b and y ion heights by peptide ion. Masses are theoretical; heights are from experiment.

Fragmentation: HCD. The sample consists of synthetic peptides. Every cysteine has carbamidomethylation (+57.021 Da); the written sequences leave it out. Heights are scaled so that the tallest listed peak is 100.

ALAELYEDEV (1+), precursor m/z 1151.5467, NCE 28
* 185.128: 19 <b2>
* 256.166: 24 <b3>
* 385.208: 100 <b4>
* 491.198: 9 <y4>
* 498.292: 74 <b5>
* 654.262: 25 <y5>
* 661.356: 49 <b6>
* 767.346: 12 <y6>
* 790.398: 23 <b7>
* 905.425: 23 <b8>
* 967.425: 4 <y8>

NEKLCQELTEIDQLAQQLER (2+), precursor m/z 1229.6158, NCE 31
* 175.119: 69 <y1>
* 244.093: 30 <b2>
* 304.162: 7 <y2>
* 372.188: 28 <b3>
* 417.246: 35 <y3>
* 485.272: 100 <b4>
* 545.304: 42 <y4>
* 645.302: 29 <b5>
* 673.363: 46 <y5>
* 744.400: 75 <y6>
* 773.361: 26 <b6>
* 857.484: 40 <y7>
* 902.404: 32 <b7>
* 985.543: 89 <y8>
* 1015.488: 34 <b8>
* 1100.569: 88 <y9>
* 1108.073: 66 <y18++>
* 1116.535: 26 <b9>
* 1172.594: 10 <y19++>
* 1213.654: 59 <y10>
* 1245.578: 14 <b10>
* 1342.696: 51 <y11>
* 1358.662: 13 <b11>
* 1443.744: 63 <y12>
* 1473.689: 16 <b12>
* 1556.828: 43 <y13>
* 1973.960: 10 <y16>

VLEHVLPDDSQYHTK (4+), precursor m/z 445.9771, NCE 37
* 147.113: 22 <y1>
* 213.160: 13 <b2>
* 248.160: 43 <y2>
* 364.165: 9 <y9+++>
* 382.190: 5 <y6++>
* 385.219: 48 <y3>
* 479.261: 100 <b4>
* 545.744: 11 <y9++>
* 548.283: 29 <y4>
* 578.330: 20 <b5>
* 676.341: 8 <y5>
* 763.373: 17 <y6>
* 878.400: 17 <y7>
* 993.427: 25 <y8>
* 1090.480: 8 <y9>

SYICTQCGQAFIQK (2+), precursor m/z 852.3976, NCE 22
* 147.113: 16 <y1>
* 251.103: 49 <b2>
* 275.171: 43 <y2>
* 364.187: 34 <b3>
* 388.255: 44 <y3>
* 524.217: 17 <b4>
* 535.324: 35 <y4>
* 590.793: 2 <y10++>
* 606.361: 27 <y5>
* 625.265: 9 <b5>
* 670.808: 73 <y11++>
* 727.350: 100 <y12++>
* 734.420: 7 <y6>
* 753.324: 14 <b6>
* 791.441: 41 <y7>
* 808.882: 5 <y13++>
* 913.354: 11 <b7>
* 951.472: 57 <y8>
* 1079.530: 36 <y9>
* 1098.434: 12 <b9>
* 1169.471: 16 <b10>
* 1180.578: 61 <y10>
* 1316.540: 23 <b11>
* 1340.609: 67 <y11>
* 1429.624: 18 <b12>
* 1453.693: 9 <y12>
* 1557.682: 9 <b13>

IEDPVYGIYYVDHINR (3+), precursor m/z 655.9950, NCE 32
* 175.119: 9 <y1>
* 243.134: 78 <b2>
* 270.156: 6 <y4++>
* 289.162: 19 <y2>
* 327.670: 2 <y5++>
* 358.161: 39 <b3>
* 377.204: 5 <y6++>
* 402.246: 15 <y3>
* 455.214: 4 <b4>
* 458.735: 8 <y7++>
* 539.305: 78 <y4>
* 540.267: 25 <y8++>
* 554.282: 4 <b5>
* 596.809: 8 <y9++>
* 625.320: 39 <y10++>
* 654.332: 47 <y5>
* 706.852: 76 <y11++>
* 717.345: 1 <b6>
* 753.400: 45 <y6>
* 756.386: 15 <y12++>
* 774.367: 5 <b7>
* 804.912: 40 <y13++>
* 862.426: 14 <y14++>
* 887.451: 2 <b8>
* 916.464: 62 <y7>
* 926.947: 3 <y15++>
* 1079.527: 100 <y8>
* 1192.611: 17 <y9>
* 1249.632: 65 <y10>
* 1412.696: 48 <y11>
* 1511.764: 5 <y12>